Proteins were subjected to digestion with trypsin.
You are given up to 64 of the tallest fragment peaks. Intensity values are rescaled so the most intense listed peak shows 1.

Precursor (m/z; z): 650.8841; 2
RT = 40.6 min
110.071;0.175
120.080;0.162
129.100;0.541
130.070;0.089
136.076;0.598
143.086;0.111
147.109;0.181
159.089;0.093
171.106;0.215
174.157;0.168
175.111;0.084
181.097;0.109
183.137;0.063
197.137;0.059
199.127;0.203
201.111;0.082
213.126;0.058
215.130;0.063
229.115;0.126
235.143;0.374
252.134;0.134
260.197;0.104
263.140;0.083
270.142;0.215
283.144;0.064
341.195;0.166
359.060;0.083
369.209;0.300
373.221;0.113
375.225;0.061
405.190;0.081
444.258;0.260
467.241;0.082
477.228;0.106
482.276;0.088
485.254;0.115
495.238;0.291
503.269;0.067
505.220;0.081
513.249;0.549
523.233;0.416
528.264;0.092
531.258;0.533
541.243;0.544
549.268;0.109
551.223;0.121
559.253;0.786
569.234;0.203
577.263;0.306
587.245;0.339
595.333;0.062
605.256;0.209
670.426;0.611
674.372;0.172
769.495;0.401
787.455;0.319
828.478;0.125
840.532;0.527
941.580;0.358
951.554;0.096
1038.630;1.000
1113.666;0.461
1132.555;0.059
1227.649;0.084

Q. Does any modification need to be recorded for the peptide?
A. No, nothing to report.

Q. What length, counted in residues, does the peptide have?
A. 12 residues long.

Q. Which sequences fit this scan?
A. {"VYPTAVILAPTR": "99%"}

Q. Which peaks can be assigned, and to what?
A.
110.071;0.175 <unassigned>
120.080;0.162 <unassigned>
129.100;0.541 <unassigned>
130.070;0.089 <unassigned>
136.076;0.598 <imm. Y>
143.086;0.111 <unassigned>
147.109;0.181 <unassigned>
159.089;0.093 <unassigned>
171.106;0.215 <unassigned>
174.157;0.168 <unassigned>
175.111;0.084 <unassigned>
181.097;0.109 <unassigned>
183.137;0.063 <unassigned>
197.137;0.059 <unassigned>
199.127;0.203 <unassigned>
201.111;0.082 <unassigned>
213.126;0.058 <unassigned>
215.130;0.063 <unassigned>
229.115;0.126 <unassigned>
235.143;0.374 <a2>
252.134;0.134 <unassigned>
260.197;0.104 <unassigned>
263.140;0.083 <b2>
270.142;0.215 <unassigned>
283.144;0.064 <unassigned>
341.195;0.166 <unassigned>
359.060;0.083 <unassigned>
369.209;0.300 <unassigned>
373.221;0.113 <y3>
375.225;0.061 <unassigned>
405.190;0.081 <unassigned>
444.258;0.260 <y4>
467.241;0.082 <unassigned>
477.228;0.106 <unassigned>
482.276;0.088 <unassigned>
485.254;0.115 <unassigned>
495.238;0.291 <unassigned>
503.269;0.067 <unassigned>
505.220;0.081 <unassigned>
513.249;0.549 <unassigned>
523.233;0.416 <unassigned>
528.264;0.092 <unassigned>
531.258;0.533 <unassigned>
541.243;0.544 <unassigned>
549.268;0.109 <unassigned>
551.223;0.121 <unassigned>
559.253;0.786 <unassigned>
569.234;0.203 <unassigned>
577.263;0.306 <unassigned>
587.245;0.339 <unassigned>
595.333;0.062 <unassigned>
605.256;0.209 <unassigned>
670.426;0.611 <y6>
674.372;0.172 <unassigned>
769.495;0.401 <y7>
787.455;0.319 <unassigned>
828.478;0.125 <unassigned>
840.532;0.527 <y8>
941.580;0.358 <y9>
951.554;0.096 <unassigned>
1038.630;1.000 <y10>
1113.666;0.461 <unassigned>
1132.555;0.059 <unassigned>
1227.649;0.084 <unassigned>

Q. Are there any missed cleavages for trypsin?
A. None present.